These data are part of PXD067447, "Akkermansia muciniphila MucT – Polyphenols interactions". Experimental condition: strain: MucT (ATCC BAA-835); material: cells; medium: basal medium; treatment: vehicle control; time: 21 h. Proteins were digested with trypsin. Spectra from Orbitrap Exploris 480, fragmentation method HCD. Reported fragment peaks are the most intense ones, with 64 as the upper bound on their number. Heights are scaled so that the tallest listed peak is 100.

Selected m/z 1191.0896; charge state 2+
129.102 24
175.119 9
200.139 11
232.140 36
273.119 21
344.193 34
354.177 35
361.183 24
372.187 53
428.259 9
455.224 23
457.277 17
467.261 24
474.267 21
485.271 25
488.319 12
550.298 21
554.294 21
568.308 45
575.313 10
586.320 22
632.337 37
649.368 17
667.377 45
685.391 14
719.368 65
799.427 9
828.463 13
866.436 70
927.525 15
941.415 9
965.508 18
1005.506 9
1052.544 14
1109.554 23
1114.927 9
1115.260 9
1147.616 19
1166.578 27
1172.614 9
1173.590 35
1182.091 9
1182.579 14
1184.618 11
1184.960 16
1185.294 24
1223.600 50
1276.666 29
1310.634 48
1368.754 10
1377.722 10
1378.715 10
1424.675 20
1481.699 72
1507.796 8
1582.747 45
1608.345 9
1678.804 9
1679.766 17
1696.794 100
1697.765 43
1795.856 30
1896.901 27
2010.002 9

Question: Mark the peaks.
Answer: 175.12 y1+; 232.14 y2+; 361.18 y3+; 474.27 y4+; 575.31 y5+; 632.34 y6+; 719.37 y7+; 866.44 y8+; 965.51 y9+; 1052.54 y10+; 1109.55 y11+; 1166.58 y12+; 1223.60 y13+; 1310.63 y14+; 1424.68 y15+; 1481.70 y16+; 1582.75 y17+; 1696.79 y18+; 1795.86 y19+; 1896.90 y20+; 2010.00 y21+; 1005.51 y21++; 273.12 b4+; 372.19 b5+; 485.27 b6+; 586.32 b7+; 685.39 b8+; 799.43 b9+; 1679.77 y18-NH3+; 354.18 b5-H2O+; 467.26 b6-H2O+; 568.31 b7-H2O+; 667.38 b8-H2O+; 344.19 a5+; 457.28 a6+; 1182.09 precursor-H2O++; 1182.58 precursor-NH3++

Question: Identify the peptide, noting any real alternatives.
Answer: SAGGVLTVNTGNSGGGSVFSGTLEGR (prob. 99%)
Further peaks fit a co-eluting peptide: NLKAEYDLSNNKNVSFILKTPHDVPQDILSR/3 at m/z 1190.30, with 488.32 y4+; 828.46 y7+; 927.53 y8+; 1276.67 y11+